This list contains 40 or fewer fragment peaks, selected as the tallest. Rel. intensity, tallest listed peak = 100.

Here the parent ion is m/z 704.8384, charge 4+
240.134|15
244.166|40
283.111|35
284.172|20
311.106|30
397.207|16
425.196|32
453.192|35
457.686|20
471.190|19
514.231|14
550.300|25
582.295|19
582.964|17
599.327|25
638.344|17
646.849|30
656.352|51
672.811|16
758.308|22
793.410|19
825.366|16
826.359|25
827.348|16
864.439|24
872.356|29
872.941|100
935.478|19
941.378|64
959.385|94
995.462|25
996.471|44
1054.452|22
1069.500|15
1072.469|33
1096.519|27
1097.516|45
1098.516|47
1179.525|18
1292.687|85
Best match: LGDHGYDNSLPSMHPFLAAHGPAFHK (confidence 90%)
Modifications: none; Chemical formula: C128H182N36O35S; Calculated monoisotopic mass: 2815.3289 Da; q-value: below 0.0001; Source protein: Bis(5'-adenosyl)-triphosphatase ENPP4 (ENPP4, Q9Y6X5); Location: 333-358; Species: Homo sapiens; Order taken from the database: L1-D7, P11-H14, P15-L17, P22-F24, H25-K26
Matched peaks: 872.941: y16²⁺, 959.385: b9, 1292.687: y12, 941.378: b9-H2O, 656.352: y6, 453.192: internal PSMH, 1072.469: b10, 646.849: y12²⁺, 872.356: b8, 599.327: y5, 864.439: y8, 1054.452: b10-H2O, 758.308: b7, 284.172: y2, 471.190: b9-H2O²⁺, 793.410: y7, 935.478: y9, 582.295: y16³⁺, 397.207: y7²⁺

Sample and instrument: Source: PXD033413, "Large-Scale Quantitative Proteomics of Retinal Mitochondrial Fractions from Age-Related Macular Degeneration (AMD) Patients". Material from Homo sapiens was analysed. The sample: material: retinal pigment epithelium, organelle-enriched fraction; clinical group: early AMD (Minnesota Grading System stage 2). Proteins were proteolysed with trypsin. The experiment used Orbitrap Fusion Lumos as its mass spectrometer.